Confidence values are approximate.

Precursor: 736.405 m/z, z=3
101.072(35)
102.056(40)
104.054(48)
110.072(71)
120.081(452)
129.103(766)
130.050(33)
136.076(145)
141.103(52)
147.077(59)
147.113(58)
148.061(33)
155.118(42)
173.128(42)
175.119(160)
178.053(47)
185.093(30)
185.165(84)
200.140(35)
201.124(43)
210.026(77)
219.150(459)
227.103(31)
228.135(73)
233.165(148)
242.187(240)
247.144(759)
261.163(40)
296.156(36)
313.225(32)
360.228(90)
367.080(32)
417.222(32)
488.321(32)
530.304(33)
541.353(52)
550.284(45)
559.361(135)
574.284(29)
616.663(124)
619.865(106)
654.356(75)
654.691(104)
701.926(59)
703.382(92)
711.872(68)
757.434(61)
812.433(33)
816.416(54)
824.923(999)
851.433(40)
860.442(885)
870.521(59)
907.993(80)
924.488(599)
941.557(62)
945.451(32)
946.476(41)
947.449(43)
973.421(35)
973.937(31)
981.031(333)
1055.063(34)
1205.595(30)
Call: VFIKAPESLFLLEEMRER (confidence 0.90)
PTMs: none
Molecular formula: C101H163N25O28S
Calculated monoisotopic mass: 2206.1820 Da
Explained intensity: 70%
Cleavages seen: 8 of 17
Protein's organism: Homo sapiens
Measured neutral mass: 2206.193 Da
Order taken from the database: P6-E7, S8-E14, M15-E17
Fragment ions:
101.072(35) = unknown
102.056(40) = imm E
104.054(48) = imm M
110.072(71) = unknown
120.081(452) = imm F
129.103(766) = unknown
130.050(33) = unknown
136.076(145) = unknown
141.103(52) = unknown
147.077(59) = unknown
147.113(58) = unknown
148.061(33) = unknown
155.118(42) = unknown
173.128(42) = int. SL-CO
175.119(160) = y1
178.053(47) = unknown
185.093(30) = unknown
185.165(84) = unknown
200.140(35) = int. KA
201.124(43) = int. SL
210.026(77) = unknown
219.150(459) = a2
227.103(31) = int. PE
228.135(73) = unknown
233.165(148) = unknown
242.187(240) = int. IK
247.144(759) = b2
261.163(40) = unknown
296.156(36) = y4++
313.225(32) = int. IKA
360.228(90) = b3
367.080(32) = unknown
417.222(32) = unknown
488.321(32) = b4
530.304(33) = unknown
541.353(52) = b5-H2O
550.284(45) = unknown
559.361(135) = b5
574.284(29) = int. PESLF
616.663(124) = y15+++
619.865(106) = unknown
654.356(75) = y16+++
654.691(104) = y16+++ M+1
701.926(59) = unknown
703.382(92) = y17+++
711.872(68) = y11++
757.434(61) = unknown
812.433(33) = unknown
816.416(54) = y13-NH3++
824.923(999) = y13++
851.433(40) = y14-H2O++
860.442(885) = y14++
870.521(59) = unknown
907.993(80) = unknown
924.488(599) = y15++
941.557(62) = unknown
945.451(32) = y7-NH3
946.476(41) = unknown
947.449(43) = unknown
973.421(35) = unknown
973.937(31) = unknown
981.031(333) = y16++
1055.063(34) = unknown
1205.595(30) = y9-NH3

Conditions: Species sampled: Homo sapiens. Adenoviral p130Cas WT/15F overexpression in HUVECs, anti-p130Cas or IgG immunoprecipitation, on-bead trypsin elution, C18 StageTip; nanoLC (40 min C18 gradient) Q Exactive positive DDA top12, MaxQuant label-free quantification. The peptides come from proteins digested with trypsin. How were the ions fragmented? By HCD.